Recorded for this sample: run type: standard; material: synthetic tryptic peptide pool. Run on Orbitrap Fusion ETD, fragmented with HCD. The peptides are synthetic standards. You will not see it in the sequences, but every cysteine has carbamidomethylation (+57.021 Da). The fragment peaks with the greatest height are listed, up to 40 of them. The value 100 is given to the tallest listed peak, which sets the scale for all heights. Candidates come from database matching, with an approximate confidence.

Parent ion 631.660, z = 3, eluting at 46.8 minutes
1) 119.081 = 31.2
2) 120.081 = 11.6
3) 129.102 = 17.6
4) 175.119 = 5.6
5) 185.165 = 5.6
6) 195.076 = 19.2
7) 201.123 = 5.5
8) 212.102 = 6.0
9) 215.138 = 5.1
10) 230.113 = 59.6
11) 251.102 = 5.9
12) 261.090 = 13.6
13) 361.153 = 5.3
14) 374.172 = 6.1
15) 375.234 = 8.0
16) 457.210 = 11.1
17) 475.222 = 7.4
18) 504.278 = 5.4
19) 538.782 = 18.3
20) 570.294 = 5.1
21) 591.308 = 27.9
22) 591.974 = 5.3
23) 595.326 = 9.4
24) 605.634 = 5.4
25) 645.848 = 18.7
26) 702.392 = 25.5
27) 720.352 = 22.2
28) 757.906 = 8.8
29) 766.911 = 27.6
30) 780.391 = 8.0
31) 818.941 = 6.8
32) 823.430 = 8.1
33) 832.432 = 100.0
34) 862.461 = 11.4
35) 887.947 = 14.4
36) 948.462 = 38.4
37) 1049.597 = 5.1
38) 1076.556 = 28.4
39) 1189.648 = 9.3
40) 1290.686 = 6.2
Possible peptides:
1. TQMELTIKDLESEISR [confident, 99%]
PTMs: none
Calculated monoisotopic mass: 1891.9561 Da
Bonds covered: 12 of 15
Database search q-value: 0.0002
Order not fixed by the main ion series: T1-Q2, D9-L10, I14-S15
Fragment annotation: 175.119 [y(1) +R] | 375.234 [y(3) +IS] | 504.278 [y(4) +E] | 591.308 [y(5) +S] | 720.352 [y(6) +E] | 948.462 [y(8) +DL] | 1076.556 [y(9) +K] | 538.782 [y(9)^2] | 1189.648 [y(10) +I] | 595.326 [y(10)^2] | 1290.686 [y(11) +T] | 645.848 [y(11)^2] | 702.392 [y(12)^2 +L] | 766.911 [y(13)^2 +E] | 832.432 [y(14)^2 +M] | 230.113 [b(2) +TQ] | 361.153 [b(3) +M] | 757.906 [y(13)-H2O^2] | 823.430 [y(14)-H2O^2] | 887.947 [y(15)-NH3^2] | 212.102 [b(2)-H2O] | 201.123 [int. IS] | 215.138 [int. LT] | 261.090 [int. ME] | 374.172 [int. MEL] | 475.222 [int. MELT]